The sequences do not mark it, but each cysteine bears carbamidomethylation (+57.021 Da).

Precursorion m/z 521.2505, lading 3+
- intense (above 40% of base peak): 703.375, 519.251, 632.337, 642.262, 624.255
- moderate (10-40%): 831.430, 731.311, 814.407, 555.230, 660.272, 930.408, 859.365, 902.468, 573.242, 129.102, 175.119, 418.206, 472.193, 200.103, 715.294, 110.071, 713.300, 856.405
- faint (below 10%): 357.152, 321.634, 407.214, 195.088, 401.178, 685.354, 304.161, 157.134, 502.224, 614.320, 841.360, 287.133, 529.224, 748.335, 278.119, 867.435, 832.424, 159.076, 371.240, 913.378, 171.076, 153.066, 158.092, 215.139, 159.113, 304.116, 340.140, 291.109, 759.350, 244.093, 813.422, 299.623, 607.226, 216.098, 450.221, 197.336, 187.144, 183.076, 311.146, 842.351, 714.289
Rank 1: HGYNTSAQALTNER
Confidence: confident, 99%
Mods: none | Calculated mass: 1560.7281 Da | Matched intensity: 82% | Source protein: Protein FYV10 (SMACR_01955, A0A8S8ZI37) | Organism: Sordaria macrospora | Residues whose order the peaks leave open: H1-G2, Y3-N4
Assigned peaks: 175.119 (y1), 304.161 (y2), 418.206 (y3), 519.251 (y4), 632.337 (y5), 703.375 (y6), 831.430 (y7), 902.468 (y8), 195.088 (b2), 472.193 (b4), 573.242 (b5), 660.272 (b6), 731.311 (b7), 859.365 (b8), 930.408 (b9), 158.092 (y1-NH3), 287.133 (y2-NH3), 401.178 (y3-NH3), 502.224 (y4-NH3), 614.320 (y5-H2O), 813.422 (y7-H2O), 814.407 (y7-NH3), 407.214 (y7-H2O²⁺), 340.140 (b3-H2O), 555.230 (b5-H2O), 278.119 (b5-H2O²⁺), 642.262 (b6-H2O), 321.634 (b6-H2O²⁺), 713.300 (b7-H2O), 714.289 (b7-NH3), 357.152 (b7-H2O²⁺), 841.360 (b8-H2O), 842.351 (b8-NH3), 913.378 (b9-NH3), 159.076 (int(SA)), 187.144 (int(LT-CO)), 200.103 (int(AQ)), 215.139 (int(LT)), 216.098 (int(NT)), 244.093 (int(NE)), 110.071 (immonium H)

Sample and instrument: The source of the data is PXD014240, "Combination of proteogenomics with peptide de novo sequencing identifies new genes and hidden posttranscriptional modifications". The sample analysed here came from Sordaria macrospora. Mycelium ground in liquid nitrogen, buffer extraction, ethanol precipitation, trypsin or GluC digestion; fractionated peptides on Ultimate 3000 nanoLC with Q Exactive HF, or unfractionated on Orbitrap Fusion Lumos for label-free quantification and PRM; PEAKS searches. Sample conditions: strain: R19027 (wild type); genotype: wild type; genome: PRJNA391581; material: mycelium; time: 7 days; medium: BMM liquid medium; method: trypsin digestion, pH 8. enzyme=trypsin.